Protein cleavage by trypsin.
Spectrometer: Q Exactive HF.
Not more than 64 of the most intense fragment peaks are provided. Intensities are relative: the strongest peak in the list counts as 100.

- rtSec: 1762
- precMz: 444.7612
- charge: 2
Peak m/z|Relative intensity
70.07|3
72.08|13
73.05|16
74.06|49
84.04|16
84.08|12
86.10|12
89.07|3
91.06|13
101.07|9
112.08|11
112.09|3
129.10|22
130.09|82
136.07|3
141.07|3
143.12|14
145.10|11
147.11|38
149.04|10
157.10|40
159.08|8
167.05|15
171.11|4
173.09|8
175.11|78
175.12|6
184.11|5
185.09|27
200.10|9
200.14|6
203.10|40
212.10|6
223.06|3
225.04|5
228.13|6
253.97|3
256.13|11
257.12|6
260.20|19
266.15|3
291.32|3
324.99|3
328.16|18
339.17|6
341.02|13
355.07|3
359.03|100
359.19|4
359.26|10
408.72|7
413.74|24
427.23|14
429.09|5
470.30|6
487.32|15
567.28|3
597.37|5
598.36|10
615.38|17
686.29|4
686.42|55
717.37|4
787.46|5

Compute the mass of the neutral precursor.
First m/z − 1.00728, then × 2: 887.508 Da.

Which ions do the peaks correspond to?
ion	m/z
y1	147.11
y2	260.20
y3	359.26
y4	487.32
y5	615.38
y6	686.42
b2	203.10
y1-H2O	129.10
y1-NH3	130.09
y4-NH3	470.30
y5-NH3	598.36
b2-H2O	185.09
b3-H2O	256.13
a1	74.06
a2	175.11
TA-CO internal	145.10
TA internal	173.09
AQ internal	200.10
QV-CO internal	200.14
QV internal	228.13
QQ internal	257.12
AQQ internal	328.16
AQQV internal	427.23
V immonium	72.08
Q-NH3 immonium	84.04
K-NH3 immonium	84.08
L/I immonium	86.10
Q immonium	101.07

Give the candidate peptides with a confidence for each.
{"TTAQQVLK": 0.99}

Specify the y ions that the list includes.
y1, y2, y3, y4, y5 and y6.

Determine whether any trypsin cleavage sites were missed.
None.

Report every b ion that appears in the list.
b2.

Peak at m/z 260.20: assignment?
The ion observed at m/z 260.20 is y2. It represents the last 2 residues (LK), charge 1+.